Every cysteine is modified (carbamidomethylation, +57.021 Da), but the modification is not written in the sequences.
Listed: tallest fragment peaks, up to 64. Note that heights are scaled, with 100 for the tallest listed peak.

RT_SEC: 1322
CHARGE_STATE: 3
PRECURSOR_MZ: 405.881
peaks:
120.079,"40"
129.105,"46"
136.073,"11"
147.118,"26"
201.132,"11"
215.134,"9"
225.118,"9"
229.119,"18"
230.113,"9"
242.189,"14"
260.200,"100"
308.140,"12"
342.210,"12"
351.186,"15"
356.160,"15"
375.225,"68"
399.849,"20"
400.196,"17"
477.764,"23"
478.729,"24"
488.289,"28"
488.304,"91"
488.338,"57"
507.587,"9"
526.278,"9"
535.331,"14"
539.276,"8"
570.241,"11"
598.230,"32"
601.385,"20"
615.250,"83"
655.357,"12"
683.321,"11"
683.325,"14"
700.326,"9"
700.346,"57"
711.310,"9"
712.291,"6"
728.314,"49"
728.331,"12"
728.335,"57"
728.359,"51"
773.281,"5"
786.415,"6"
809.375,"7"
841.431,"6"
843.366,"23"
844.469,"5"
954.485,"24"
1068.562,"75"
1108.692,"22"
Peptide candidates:
  FSHENIIDIK (almost certain)
PTMs: none
Formula: C55H86N14O17
Matched intensity: 49%
Species: Opisthorchis viverrini
Observed mass: 1214.621 Da
Interpreted peaks: 260.20 -> y2+, 488.30 -> y4+, 615.25 -> b5+, 1068.56 -> y9+, 375.23 -> y3+, 728.34 -> b6+, 120.08 -> Imm-F, 598.23 -> b5-NH3+, 478.73 -> b8++, 601.39 -> y5+, 229.12 -> internal-ID, 356.16 -> b6-NH3++, 526.28 -> y9-NH3++, 711.31 -> b6-NH3+, 841.43 -> b7+, 844.47 -> y7+

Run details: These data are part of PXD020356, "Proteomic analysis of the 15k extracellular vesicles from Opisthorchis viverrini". Species sampled: Opisthorchis viverrini. The sample: material: extracellular vesicles pelleting at 15,000 g (microvesicles); extract: EV cargo (luminal) proteins. Digestion enzyme: trypsin. Instrument used: TripleTOF 6600.